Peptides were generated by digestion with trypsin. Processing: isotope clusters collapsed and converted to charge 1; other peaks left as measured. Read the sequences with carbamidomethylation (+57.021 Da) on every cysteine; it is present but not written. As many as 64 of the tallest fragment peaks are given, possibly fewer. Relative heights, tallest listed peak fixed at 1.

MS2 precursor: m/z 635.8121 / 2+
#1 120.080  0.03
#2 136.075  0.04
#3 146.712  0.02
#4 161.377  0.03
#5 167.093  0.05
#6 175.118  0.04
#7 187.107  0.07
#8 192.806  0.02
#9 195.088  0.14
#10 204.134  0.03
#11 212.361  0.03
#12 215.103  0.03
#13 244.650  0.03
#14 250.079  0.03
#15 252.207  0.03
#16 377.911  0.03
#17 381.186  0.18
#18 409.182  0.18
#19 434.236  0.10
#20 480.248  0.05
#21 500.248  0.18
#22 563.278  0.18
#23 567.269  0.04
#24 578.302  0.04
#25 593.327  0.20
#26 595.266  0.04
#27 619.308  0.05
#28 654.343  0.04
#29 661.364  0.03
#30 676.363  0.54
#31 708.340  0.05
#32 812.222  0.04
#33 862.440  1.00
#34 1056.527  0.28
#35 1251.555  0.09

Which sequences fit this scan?
DVGHWLEATSR (confidence 0.99)

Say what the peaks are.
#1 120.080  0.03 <unknown>
#2 136.075  0.04 <unknown>
#3 146.712  0.02 <unknown>
#4 161.377  0.03 <unknown>
#5 167.093  0.05 <int. GH-CO>
#6 175.118  0.04 <y1>
#7 187.107  0.07 <a2>
#8 192.806  0.02 <unknown>
#9 195.088  0.14 <int. GH>
#10 204.134  0.03 <unknown>
#11 212.361  0.03 <unknown>
#12 215.103  0.03 <b2>
#13 244.650  0.03 <unknown>
#14 250.079  0.03 <unknown>
#15 252.207  0.03 <unknown>
#16 377.911  0.03 <unknown>
#17 381.186  0.18 <a4>
#18 409.182  0.18 <b4>
#19 434.236  0.10 <y4>
#20 480.248  0.05 <unknown>
#21 500.248  0.18 <y8^2+>
#22 563.278  0.18 <y5>
#23 567.269  0.04 <a5>
#24 578.302  0.04 <y10^2+>
#25 593.327  0.20 <unknown>
#26 595.266  0.04 <b5>
#27 619.308  0.05 <unknown>
#28 654.343  0.04 <unknown>
#29 661.364  0.03 <unknown>
#30 676.363  0.54 <y6>
#31 708.340  0.05 <b6>
#32 812.222  0.04 <unknown>
#33 862.440  1.00 <y7>
#34 1056.527  0.28 <y9>
#35 1251.555  0.09 <unknown>

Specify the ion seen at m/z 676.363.
The m/z 676.363 peak is y6, meaning the last 6 residues (LEATSR), charge 1+.

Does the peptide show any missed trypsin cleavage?
There are none.

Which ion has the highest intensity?
The peak at m/z 862.440 is the ion y7, which here means the last 7 residues (WLEATSR), charge 1+.

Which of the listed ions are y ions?
y1, y4, y5, y6, y7, y8, y9 and y10.